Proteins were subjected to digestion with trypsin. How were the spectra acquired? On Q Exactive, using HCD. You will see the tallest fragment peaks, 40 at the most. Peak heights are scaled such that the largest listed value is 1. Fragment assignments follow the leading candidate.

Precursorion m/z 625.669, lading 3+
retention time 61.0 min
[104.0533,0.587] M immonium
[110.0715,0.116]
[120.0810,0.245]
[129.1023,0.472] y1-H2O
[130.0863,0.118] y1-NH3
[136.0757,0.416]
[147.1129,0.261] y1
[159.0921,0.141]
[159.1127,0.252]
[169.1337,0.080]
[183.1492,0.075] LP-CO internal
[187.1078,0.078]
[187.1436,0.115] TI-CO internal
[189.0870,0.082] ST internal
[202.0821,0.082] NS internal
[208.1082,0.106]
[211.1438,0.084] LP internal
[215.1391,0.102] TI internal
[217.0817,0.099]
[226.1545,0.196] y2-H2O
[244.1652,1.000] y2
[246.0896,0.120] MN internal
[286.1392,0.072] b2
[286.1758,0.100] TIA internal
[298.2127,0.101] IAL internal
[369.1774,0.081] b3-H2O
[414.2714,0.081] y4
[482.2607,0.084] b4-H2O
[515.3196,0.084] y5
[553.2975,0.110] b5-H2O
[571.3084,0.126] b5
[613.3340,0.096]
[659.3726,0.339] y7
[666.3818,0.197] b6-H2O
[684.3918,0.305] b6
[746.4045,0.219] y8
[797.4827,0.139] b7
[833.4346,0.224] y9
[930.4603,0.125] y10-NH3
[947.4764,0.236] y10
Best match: [Acetyl]-DKTIALIMNSSGSTGLPK
Certainty: 85%
Could also be: something unlisted (15%)
Calculated monoisotopic mass: 1873.9819 Da
Intensity explained: 78%
Bond coverage: 12 of 17
Measured neutral mass: 1873.985 Da